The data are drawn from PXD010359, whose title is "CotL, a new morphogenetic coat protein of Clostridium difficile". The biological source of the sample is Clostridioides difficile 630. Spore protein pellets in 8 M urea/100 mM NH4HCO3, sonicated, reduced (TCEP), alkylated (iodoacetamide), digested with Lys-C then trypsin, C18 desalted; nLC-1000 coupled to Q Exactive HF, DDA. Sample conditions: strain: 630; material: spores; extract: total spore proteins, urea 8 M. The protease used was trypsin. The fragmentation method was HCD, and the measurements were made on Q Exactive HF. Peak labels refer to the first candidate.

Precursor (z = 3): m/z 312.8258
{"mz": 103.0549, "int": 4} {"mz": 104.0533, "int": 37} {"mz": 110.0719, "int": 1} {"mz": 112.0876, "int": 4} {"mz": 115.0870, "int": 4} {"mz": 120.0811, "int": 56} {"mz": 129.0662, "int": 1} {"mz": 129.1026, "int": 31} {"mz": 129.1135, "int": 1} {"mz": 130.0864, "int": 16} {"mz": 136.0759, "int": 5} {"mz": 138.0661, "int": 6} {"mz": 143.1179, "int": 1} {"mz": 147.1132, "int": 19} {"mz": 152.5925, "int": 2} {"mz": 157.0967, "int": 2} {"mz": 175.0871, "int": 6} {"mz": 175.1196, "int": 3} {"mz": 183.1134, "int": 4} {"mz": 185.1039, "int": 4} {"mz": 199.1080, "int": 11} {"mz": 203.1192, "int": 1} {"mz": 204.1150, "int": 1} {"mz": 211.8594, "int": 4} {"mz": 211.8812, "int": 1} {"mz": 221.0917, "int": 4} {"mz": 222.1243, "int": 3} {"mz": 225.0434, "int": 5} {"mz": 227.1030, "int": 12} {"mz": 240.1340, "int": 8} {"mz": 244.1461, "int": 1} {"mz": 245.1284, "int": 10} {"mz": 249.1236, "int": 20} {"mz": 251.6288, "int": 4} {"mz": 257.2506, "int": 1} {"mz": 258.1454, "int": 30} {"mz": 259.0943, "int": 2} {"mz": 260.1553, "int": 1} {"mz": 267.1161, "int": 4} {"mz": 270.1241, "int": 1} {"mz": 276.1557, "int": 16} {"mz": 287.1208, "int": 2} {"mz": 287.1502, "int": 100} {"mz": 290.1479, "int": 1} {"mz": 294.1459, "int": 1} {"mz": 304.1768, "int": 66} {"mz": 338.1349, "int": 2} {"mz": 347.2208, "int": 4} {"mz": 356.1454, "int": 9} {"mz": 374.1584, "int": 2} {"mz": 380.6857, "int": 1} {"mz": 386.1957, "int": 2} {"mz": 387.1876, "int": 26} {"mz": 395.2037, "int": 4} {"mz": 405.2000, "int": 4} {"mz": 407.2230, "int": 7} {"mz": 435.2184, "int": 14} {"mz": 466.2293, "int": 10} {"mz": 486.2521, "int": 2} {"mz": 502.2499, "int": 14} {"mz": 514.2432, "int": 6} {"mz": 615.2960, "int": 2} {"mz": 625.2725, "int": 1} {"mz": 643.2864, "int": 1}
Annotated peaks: imm. M (104.0533), imm. R-NH3 (112.0876), imm. F (120.0811), y1-H2O (129.1026), imm. R (129.1135), y1-NH3 (130.0864), y1 (147.1132), b2++ (152.5925), int(PE-CO) (199.1080), int(PE) (227.1030), y4++ (251.6288), y2-H2O (258.1454), int(EE) (259.0943), y2 (276.1557), b2-NH3 (287.1502), b2 (304.1768), int(PEE-H2O) (338.1349), int(PEE) (356.1454), y6-H2O++ (386.1957), y3-H2O (387.1876), y6++ (395.2037), y3 (405.2000), a3 (407.2230), b3 (435.2184), y4 (502.2499), int(RMPE) (514.2432)
Possible identities:
1) FRMPEEK - 99%
Modified residues: none; Molecular formula: C41H65N11O12S; Calculated mass: 935.4535 Da; Precursor mass error: +2.2 ppm; Share of listed intensity explained: 78%; Protein's organism: Clostridioides difficile